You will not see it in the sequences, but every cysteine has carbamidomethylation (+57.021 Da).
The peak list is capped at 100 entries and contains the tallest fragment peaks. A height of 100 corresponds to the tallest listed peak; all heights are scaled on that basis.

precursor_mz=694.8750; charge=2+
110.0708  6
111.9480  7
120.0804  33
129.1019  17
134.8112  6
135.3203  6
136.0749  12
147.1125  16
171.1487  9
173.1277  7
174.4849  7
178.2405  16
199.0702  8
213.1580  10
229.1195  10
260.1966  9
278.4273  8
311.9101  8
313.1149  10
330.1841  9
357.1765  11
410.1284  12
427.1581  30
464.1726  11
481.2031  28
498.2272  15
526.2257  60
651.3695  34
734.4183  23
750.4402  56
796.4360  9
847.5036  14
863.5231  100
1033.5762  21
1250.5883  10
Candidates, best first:
1) [Gln->pyro-Glu]-QSNNVLVYDLLK (confidence 0.99)
Calculated mass: 1387.7347 Da
Precursor mass error: +0.5 ppm
Matched intensity: 61%
Bond coverage: 8 of 11
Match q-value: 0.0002
Protein's organism: Homo sapiens
Observed mass: 1387.735 Da
Marked peaks: y1 = 147.1125 | y2 = 260.1966 | y5 = 651.3695 | y6 = 750.4402 | y7 = 863.5231 | b2 = 199.0702 | b3 = 313.1149 | b4 = 427.1581 | b5 = 526.2257 | y1-H2O = 129.1019 | b4-NH3 = 410.1284 | a5 = 498.2272 | int(VL) = 213.1580 | int(DL) = 229.1195 | Y immonium = 136.0749

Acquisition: The sample was obtained from Homo sapiens. Recorded for this sample: material: cultured cells; health: non-small cell lung cancer; strain: VMRC-LCD; extract: tryptic peptides, SCX-StageTip fractionated. The sample was digested using trypsin. Acquisition was done on Orbitrap Fusion Lumos.